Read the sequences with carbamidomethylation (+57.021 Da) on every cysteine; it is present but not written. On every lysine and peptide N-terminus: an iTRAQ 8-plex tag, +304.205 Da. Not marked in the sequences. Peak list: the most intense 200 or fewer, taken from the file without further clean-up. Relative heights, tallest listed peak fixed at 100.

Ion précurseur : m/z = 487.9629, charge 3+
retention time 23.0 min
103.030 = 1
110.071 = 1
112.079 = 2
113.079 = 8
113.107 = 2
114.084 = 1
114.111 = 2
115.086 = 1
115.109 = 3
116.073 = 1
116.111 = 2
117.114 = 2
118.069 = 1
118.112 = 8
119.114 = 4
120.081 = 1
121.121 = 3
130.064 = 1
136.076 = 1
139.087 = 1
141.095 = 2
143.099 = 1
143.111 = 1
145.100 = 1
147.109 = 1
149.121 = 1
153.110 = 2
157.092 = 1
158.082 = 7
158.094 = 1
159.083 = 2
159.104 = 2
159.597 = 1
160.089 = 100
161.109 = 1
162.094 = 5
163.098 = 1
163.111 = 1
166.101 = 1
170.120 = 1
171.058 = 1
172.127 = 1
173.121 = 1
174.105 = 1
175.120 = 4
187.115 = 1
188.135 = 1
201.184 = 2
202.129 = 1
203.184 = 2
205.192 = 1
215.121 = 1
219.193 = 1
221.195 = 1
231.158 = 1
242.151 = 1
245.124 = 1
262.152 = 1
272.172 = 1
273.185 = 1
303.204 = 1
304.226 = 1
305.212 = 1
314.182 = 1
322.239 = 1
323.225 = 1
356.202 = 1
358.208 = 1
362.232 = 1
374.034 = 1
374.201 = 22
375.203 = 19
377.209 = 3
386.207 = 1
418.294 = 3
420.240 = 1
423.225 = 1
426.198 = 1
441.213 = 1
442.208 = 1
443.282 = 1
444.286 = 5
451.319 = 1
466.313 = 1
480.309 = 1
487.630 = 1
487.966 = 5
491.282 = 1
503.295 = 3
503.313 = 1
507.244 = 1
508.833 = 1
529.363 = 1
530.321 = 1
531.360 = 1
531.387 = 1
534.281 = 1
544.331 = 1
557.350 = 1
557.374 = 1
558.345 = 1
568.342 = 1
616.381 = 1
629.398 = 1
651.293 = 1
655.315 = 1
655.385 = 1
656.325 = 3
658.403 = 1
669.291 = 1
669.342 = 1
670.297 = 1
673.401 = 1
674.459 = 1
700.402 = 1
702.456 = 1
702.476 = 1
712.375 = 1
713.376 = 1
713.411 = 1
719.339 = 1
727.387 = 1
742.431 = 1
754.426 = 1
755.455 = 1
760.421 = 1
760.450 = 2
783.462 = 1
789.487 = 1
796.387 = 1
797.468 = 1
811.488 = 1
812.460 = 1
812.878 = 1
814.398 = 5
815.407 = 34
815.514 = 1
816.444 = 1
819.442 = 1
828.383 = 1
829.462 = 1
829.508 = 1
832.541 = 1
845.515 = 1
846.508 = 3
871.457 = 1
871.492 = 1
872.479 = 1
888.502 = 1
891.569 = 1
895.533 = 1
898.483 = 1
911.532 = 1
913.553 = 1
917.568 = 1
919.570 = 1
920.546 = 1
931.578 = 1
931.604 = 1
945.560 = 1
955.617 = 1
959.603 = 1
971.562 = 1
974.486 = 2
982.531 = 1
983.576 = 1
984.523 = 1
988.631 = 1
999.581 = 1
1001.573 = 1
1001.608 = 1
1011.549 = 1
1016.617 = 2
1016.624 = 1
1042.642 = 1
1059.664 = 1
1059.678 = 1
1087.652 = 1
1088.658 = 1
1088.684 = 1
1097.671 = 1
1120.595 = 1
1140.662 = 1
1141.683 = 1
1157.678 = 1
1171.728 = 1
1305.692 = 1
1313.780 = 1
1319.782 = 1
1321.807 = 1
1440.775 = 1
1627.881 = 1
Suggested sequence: RIQSGLGALSR
Reliability: probable
Alternatives: none in contention
Mods: only the fixed ones | Elemental formula: C55[13C]7H112N21[15N]O18 | Monoisotopic mass: 1460.8730 Da | Bond coverage: 9 of 10 | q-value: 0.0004 | Source protein: Caveolae-associated protein 3 (Cavin3, Q91VJ2) | Location: 59-69 | Protein's organism: Mus musculus | Observed mass: 1460.867 Da | Order not shown by the fragments: I2-Q3
Labelled peaks: tag reporter = 113.107, tag reporter = 114.111, tag reporter = 115.109, tag reporter = 116.111, tag reporter = 117.114, tag reporter = 118.112, tag reporter = 119.114, tag reporter = 121.121, y1-NH3 = 158.094, y1 = 175.120, b1++ = 231.158, y2-NH3 = 245.124, y2 = 262.152, whole tag = 305.212, y3-NH3 = 358.208, prec+++ = 487.966, y5 = 503.295, b8++ = 544.331, b2-NH3 = 557.374, y6 = 616.381, y7-H2O = 655.385, y7 = 673.401, a3 = 674.459, b3 = 702.456, b4 = 789.487, b5 = 846.508, y9-NH3 = 871.457, a6 = 931.604, b6 = 959.603, b7-NH3 = 999.581, y10 = 1001.573, b7 = 1016.617, a8 = 1059.664, b8 = 1087.652, b8 isotope = 1088.658

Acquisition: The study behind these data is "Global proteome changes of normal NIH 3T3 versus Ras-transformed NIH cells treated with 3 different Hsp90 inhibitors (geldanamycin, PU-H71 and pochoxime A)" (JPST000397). The sample under study is from Mus musculus. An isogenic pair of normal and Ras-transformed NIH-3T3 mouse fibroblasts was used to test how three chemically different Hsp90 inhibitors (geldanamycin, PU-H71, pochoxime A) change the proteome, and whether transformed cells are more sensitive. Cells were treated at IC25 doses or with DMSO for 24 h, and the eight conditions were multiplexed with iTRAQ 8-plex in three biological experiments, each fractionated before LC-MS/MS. The sample: material: cultured fibroblast cells; time: 24 h treatment; medium: DMEM with 10% fetal bovine serum; mixed in run: normal NIH-3T3 and Ras-transformed NIH-3T3 cells treated with vehicle (DMSO), geldanamycin, PU-H71 or pochoxime A. Digestion: trypsin. Data acquired on TripleTOF 5600.